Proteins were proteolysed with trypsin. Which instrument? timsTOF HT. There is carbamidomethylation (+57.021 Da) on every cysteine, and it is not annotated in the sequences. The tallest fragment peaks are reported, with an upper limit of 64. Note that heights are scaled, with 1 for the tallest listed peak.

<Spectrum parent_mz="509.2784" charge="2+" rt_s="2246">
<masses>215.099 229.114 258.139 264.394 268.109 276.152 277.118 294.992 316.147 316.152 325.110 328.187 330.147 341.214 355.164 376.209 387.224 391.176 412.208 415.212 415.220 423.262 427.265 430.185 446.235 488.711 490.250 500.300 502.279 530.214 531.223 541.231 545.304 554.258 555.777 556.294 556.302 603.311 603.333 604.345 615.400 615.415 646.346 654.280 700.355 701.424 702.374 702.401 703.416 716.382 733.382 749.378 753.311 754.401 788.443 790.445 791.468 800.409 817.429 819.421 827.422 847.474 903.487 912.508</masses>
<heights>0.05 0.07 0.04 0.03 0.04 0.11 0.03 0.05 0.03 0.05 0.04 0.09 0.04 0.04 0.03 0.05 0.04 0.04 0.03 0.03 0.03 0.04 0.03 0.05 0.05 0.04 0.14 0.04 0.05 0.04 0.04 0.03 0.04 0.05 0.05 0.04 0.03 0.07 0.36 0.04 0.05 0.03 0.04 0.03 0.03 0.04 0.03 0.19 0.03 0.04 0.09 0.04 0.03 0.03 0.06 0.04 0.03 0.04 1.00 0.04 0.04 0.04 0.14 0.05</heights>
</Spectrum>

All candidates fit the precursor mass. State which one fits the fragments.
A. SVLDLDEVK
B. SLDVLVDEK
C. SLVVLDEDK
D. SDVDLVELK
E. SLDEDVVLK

B. Ion matches (b and y): 3 for A, 8 for B, 2 for C, 0 for D and 3 for E.

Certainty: 99%
Labelled peaks:
y2 276.152
y3 391.176
y4 490.250
y5 603.333
y6 702.401
y7 817.429
b3 316.152
b4 415.220
y7-NH3 800.409
y8-H2O 912.508
a4 387.224
internal LDV 328.187